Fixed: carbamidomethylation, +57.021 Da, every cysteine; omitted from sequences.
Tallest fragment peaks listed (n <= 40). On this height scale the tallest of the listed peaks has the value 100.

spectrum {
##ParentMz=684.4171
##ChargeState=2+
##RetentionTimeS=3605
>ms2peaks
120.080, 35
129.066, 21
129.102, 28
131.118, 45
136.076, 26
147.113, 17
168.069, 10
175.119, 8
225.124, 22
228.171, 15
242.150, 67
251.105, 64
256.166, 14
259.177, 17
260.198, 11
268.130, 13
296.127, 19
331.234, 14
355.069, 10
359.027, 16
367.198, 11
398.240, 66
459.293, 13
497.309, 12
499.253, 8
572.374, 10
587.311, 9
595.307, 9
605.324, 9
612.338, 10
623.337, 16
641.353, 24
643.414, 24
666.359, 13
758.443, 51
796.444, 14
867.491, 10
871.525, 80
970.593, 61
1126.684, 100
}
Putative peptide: LQK(+27.99)VLDALQAIK, fairly high
Mods: formylation on K3 | Monoisotopic mass: 1366.8184 Da | Error: +0.9 ppm | Bond coverage: 10 of 11 | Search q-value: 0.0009 | Source protein: Carbonic anhydrase 1 (CA1, P00915) | Location: 158-169 | Measured neutral mass: 1366.820 Da
Ions assigned: [(147.113, "y1"), (260.198, "y2"), (331.234, "y3"), (459.293, "y4"), (572.374, "y5"), (643.414, "y6"), (758.443, "y7"), (871.525, "y8"), (970.593, "y9"), (1126.684, "y10"), (242.150, "b2"), (398.240, "b3"), (497.309, "b4"), (129.102, "y1-H2O"), (225.124, "b2-NH3"), (228.171, "K(+27.99)V-CO internal"), (256.166, "K(+27.99)V internal")]

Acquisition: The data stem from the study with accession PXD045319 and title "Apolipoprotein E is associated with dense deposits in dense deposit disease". organism=Homo sapiens. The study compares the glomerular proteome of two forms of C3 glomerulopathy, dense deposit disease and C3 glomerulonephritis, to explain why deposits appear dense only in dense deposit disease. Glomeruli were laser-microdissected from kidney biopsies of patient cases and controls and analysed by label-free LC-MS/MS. Recorded for this sample: material: laser-microdissected glomeruli (FFPE kidney biopsy). Digestion: trypsin.